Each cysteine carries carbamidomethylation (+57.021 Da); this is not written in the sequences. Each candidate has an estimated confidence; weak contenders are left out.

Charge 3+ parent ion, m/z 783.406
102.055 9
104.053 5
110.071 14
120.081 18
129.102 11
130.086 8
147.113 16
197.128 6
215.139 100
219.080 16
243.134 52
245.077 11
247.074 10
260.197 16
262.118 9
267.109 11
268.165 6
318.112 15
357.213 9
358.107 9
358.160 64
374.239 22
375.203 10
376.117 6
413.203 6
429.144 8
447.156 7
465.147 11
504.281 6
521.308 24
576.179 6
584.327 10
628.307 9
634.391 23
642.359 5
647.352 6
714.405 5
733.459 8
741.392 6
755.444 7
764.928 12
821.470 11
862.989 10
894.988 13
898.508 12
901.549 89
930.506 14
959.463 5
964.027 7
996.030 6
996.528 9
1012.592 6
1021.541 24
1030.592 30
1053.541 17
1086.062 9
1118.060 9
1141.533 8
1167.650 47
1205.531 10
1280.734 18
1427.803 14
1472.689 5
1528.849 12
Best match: IEDMAM(+15.99)LTFLHEPAVLFNLK 99%
PTMs: oxidation on M6
Intensity explained: 91%
Bonds covered: 18 of 19
Observed mass: 2347.196 Da
Order taken from the database: P13-A14
Ion assignments:
102.055	immonium E
104.053	immonium M
110.071	immonium H
120.081	immonium F
129.102	y_1-H2O
130.086	y_1-NH3
147.113	y_1
215.139	a_2
219.080	internal AM(+15.99)
243.134	b_2
245.077	internal ED
247.074	internal DM
260.197	y_2
262.118	internal FN
267.109	internal HE
268.165	internal PAV
318.112	internal DMA
357.213	y_3-NH3
358.107	internal EDM-H2O
358.160	b_3
374.239	y_3
375.203	internal LFN
376.117	internal EDM
447.156	internal EDMA
465.147	internal DMAM(+15.99)
504.281	y_4-NH3
521.308	y_4
584.327	y_10++
634.391	y_5
642.359	internal PAVLFN
714.405	y_12++
733.459	y_6
764.928	y_13++
821.470	y_14++
862.989	y_15-CH4SO++
894.988	y_15++
898.508	y_16-CH4SO++
901.549	y_8
930.506	y_16++
964.027	y_17-CH4SO++
996.030	y_17++
996.528	y_17++ isotope
1021.541	y_18-CH4SO++
1030.592	y_9
1053.541	y_18++
1086.062	y_19-CH4SO++
1118.060	y_19++
1167.650	y_10
1280.734	y_11
1427.803	y_12
1528.849	y_13

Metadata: The sample was obtained from Homo sapiens. Recorded for this sample: material: right atrium biopsy; clinical group: mitral valve regurgitation; fraction: 5. Digestion protease: trypsin. The fragmentation method was HCD, and the measurements were made on Q Exactive.